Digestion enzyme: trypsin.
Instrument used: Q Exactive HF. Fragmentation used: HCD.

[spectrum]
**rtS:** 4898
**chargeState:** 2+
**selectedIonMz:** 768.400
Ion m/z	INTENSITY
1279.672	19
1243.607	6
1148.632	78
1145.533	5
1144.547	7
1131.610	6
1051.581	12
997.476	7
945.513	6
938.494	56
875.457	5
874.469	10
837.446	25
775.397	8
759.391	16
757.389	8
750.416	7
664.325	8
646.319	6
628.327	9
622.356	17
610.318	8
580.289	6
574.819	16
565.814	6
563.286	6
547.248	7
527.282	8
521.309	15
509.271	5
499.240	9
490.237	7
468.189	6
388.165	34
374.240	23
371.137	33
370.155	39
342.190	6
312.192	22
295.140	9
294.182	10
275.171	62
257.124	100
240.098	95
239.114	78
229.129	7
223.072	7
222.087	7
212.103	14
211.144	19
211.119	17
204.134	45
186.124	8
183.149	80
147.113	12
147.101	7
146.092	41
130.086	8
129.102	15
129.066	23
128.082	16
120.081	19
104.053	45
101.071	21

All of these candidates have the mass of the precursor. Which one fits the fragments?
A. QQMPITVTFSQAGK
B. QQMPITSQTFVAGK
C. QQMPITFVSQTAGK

Best fit: B

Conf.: 0.99
Identified fragments:
y1: 147.11
y2: 204.13
y3: 275.17
y4: 374.24
y5: 521.31
y6: 622.36
y7: 750.42
y8: 837.45
y9: 938.49
y10: 1051.58
y11: 1148.63
y11²⁺: 574.82
y12: 1279.67
b2: 257.12
b3: 388.17
y1-H2O: 129.10
y1-NH3: 130.09
y2-H2O: 186.12
y11-NH3: 1131.61
y11-H2O²⁺: 565.81
b2-H2O: 239.11
b2-NH3: 240.10
b3-H2O: 370.16
b3-NH3: 371.14
b4-NH3: 468.19
b5-H2O: 580.29
b9-H2O: 997.48
b10-H2O: 1144.55
b10-NH3: 1145.53
b11-H2O: 1243.61
a1: 101.07
a2: 229.13
prec-H2O²⁺: 759.39
AG internal: 129.07
PI-CO internal: 183.15
PI internal: 211.14
PIT-H2O internal: 294.18
PIT internal: 312.19
PITSQ internal: 527.28
PITSQT internal: 628.33
imm. M: 104.05
imm. F: 120.08